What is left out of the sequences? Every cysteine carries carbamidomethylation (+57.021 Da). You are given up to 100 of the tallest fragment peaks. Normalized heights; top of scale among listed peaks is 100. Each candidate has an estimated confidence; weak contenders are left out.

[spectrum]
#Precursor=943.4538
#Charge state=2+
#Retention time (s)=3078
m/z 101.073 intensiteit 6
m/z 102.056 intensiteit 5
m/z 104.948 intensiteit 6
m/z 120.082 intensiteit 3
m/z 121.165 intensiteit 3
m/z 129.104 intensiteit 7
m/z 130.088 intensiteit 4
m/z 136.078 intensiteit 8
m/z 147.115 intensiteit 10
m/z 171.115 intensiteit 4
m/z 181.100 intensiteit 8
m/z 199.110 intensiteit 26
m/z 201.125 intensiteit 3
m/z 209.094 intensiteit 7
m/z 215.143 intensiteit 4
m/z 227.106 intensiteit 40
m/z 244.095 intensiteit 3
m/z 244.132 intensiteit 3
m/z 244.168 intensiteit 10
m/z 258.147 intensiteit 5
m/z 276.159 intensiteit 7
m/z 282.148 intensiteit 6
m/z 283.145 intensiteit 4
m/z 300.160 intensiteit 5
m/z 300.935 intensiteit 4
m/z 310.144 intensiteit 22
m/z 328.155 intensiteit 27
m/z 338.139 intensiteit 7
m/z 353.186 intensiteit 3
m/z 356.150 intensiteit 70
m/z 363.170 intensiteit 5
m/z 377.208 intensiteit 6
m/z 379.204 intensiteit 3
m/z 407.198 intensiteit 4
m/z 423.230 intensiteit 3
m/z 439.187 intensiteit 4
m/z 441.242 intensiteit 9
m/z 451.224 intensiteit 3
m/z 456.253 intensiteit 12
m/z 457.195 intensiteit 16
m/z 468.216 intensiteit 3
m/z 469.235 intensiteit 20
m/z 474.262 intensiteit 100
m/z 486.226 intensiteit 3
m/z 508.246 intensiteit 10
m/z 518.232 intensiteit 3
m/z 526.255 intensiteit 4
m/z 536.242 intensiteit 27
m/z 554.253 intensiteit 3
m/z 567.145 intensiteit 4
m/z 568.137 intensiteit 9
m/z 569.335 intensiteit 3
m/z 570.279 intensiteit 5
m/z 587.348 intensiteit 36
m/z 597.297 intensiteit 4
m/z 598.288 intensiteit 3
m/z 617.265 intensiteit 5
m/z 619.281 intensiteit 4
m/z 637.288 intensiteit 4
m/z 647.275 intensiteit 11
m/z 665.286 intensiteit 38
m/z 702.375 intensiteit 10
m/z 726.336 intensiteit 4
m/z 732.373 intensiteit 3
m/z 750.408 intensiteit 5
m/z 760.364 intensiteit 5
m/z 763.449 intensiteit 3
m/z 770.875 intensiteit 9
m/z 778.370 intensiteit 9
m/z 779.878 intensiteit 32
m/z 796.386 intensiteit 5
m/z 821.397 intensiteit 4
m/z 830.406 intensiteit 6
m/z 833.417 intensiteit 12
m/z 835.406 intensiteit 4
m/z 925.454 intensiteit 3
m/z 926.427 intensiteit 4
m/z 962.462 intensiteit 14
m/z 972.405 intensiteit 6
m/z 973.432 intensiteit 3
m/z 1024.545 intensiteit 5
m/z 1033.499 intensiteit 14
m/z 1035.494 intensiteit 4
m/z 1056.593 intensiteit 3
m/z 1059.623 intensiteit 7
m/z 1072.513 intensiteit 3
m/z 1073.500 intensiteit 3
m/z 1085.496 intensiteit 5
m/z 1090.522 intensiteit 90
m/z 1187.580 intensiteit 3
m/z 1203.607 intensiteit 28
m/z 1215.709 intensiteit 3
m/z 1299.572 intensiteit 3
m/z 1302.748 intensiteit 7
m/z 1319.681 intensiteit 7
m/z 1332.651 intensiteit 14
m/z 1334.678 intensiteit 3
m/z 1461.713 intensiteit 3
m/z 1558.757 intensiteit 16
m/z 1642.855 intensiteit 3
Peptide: EPTPEEIGAEMDLPTEK 0.99
Formula: C80H128N18O32S
Monoisotopic mass: 1884.8663 Da
Share of listed intensity explained: 77%
Source protein: RNA polymerase sigma factor SigA (rpoD, A0AAW9JNF9)
Position in protein: 240-256
What each peak is:
a1	102.056
y1-H2O	129.104
y1-NH3	130.088
y1	147.115
int IG	171.115
a2	199.110
b2-H2O	209.094
b2	227.106
y2-H2O	258.147
y2	276.159
a3	300.160
b3-H2O	310.144
b3	328.155
int PEE-H2O	338.139
int PEE	356.150
y3	377.208
b4-H2O	407.198
int LPTE	441.242
y4-H2O	456.253
int TPEE	457.195
int PEEI	469.235
y4	474.262
y9-H2O++	508.246
a5	526.255
b5-H2O	536.242
b5	554.253
y5-H2O	569.335
y5	587.348
int PEEIGA	597.297
b6-H2O	665.286
y6	702.375
y14-H2O++	770.875
b7-H2O	778.370
y14++	779.878
b7	796.386
y15-H2O++	821.397
y15++	830.406
y7	833.417
y8	962.462
y9	1033.499
y10-H2O	1072.513
y10-NH3	1073.500
y10	1090.522
y11	1203.607
y12	1332.651
y14	1558.757

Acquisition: The sample: material: bacterial cells; medium: meat simulation medium; time: exponential growth phase. Proteolytic enzyme: trypsin. Acquisition: HCD on Q Exactive HF-X.